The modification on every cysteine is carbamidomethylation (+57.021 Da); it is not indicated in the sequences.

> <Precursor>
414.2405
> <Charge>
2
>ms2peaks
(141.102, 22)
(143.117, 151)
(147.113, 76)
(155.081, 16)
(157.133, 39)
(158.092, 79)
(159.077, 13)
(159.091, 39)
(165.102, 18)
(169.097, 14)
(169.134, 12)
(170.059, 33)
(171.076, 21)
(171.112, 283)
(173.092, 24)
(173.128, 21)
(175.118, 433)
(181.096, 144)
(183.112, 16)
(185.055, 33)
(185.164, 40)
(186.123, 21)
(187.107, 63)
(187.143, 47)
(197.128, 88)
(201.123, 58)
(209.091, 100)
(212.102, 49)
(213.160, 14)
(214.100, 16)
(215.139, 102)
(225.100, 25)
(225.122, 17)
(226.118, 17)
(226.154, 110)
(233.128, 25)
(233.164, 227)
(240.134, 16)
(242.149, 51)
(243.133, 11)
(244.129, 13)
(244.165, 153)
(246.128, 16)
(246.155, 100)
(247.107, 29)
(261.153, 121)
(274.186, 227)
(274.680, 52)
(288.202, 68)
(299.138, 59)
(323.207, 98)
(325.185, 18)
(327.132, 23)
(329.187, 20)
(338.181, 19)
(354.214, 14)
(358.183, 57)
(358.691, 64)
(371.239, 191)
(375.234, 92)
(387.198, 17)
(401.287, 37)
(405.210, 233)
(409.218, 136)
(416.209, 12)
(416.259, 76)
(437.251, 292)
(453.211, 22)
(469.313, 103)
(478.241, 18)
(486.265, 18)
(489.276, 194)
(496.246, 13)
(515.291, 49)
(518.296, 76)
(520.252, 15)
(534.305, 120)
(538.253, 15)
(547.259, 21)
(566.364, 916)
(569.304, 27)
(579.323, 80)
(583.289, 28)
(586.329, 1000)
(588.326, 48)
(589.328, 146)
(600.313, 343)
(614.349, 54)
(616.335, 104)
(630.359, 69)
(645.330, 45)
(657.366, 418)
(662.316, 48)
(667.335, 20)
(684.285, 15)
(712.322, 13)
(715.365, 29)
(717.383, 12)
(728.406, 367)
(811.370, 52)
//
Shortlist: {"VAAPNLSR": "98%"}
Modifications: none
Molecular formula: C35H62N12O11
Theoretical neutral mass: 826.4661 Da
Error: +0.4 ppm
Precursor neutral mass: 826.466 Da
Assignments:
143.117: a2+
158.092: y1-NH3+
171.112: b2+
175.118: y1+
240.134: internal AAP
242.149: b3+
325.185: internal PNL
329.187: y6++
375.234: y3+
489.276: y4+
569.304: y5-NH3+
586.329: y5+
657.366: y6+
728.406: y7+

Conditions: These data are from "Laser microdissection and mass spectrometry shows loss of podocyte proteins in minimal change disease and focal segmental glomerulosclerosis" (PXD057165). Sample: Homo sapiens. FFPE kidney sections on PEN slides, deparaffinized; glomeruli laser-microdissected; proteins extracted by heating at 98°C in Tris/zwittergent, reduced with TCEP, alkylated with iodoacetamide, digested with trypsin/LysC; label-free LC-MS/MS on Q Exactive. Recorded for this sample: material: kidney glomeruli (laser-microdissected, FFPE biopsy); clinical group: membranous nephropathy. The peptides come from proteins digested with trypsin. Spectrometer: Q Exactive.